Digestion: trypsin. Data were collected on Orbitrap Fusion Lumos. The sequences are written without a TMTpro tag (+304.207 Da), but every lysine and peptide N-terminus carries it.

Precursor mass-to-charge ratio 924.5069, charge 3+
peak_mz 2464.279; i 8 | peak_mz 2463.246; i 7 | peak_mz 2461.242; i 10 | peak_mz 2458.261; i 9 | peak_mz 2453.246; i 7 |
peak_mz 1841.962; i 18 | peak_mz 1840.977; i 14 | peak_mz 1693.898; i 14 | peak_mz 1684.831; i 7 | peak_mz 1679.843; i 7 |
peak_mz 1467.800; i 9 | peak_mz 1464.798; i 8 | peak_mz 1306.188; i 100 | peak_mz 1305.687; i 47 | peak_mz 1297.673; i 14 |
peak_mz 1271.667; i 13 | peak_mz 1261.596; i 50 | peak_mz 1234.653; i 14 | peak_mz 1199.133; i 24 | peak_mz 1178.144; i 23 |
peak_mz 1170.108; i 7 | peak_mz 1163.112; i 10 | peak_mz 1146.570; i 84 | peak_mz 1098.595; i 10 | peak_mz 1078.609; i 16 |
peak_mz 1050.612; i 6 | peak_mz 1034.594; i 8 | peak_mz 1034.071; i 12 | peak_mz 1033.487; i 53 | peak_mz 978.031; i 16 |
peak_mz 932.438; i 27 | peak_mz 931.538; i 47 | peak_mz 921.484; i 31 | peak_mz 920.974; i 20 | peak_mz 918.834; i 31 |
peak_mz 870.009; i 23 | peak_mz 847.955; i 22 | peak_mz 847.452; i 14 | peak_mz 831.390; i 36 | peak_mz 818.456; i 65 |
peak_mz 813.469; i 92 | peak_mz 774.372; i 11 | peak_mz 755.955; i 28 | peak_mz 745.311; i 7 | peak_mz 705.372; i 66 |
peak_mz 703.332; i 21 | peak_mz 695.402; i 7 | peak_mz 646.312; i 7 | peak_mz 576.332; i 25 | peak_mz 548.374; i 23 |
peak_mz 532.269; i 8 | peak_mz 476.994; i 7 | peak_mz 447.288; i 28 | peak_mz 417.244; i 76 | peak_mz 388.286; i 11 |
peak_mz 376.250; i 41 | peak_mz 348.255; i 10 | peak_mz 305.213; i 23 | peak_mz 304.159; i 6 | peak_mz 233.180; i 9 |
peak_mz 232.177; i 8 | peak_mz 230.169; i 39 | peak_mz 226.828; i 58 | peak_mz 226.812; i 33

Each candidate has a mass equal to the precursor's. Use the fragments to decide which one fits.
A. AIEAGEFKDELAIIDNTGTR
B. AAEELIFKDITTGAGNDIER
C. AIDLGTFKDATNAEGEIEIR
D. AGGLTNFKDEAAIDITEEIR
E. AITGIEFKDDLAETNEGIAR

B. The matched b and y ions number 1 for A, 28 for B, 3 for C, 5 for D and 1 for E.

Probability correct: 99%
Labelled peaks:
304.159 → y2
417.244 → y3
532.269 → y4
646.312 → y5
703.332 → y6
774.372 → y7
831.390 → y8
932.438 → y9
1033.487 → y10
1146.570 → y11
1261.596 → y12
1693.898 → y13
847.452 → y13++
1840.977 → y14
1034.071 → y16++
1098.595 → y17++
1163.112 → y18++
376.250 → b1
447.288 → b2
576.332 → b3
705.372 → b4
818.456 → b5
931.538 → b6
1078.609 → b7
755.955 → b8++
813.469 → b9++
870.009 → b10++
1178.144 → b17++
348.255 → a1
1050.612 → a7
918.834 → precursor-NH3+++
695.402 → FKD internal
305.213 → tag ion
847.955 → y13++ isotope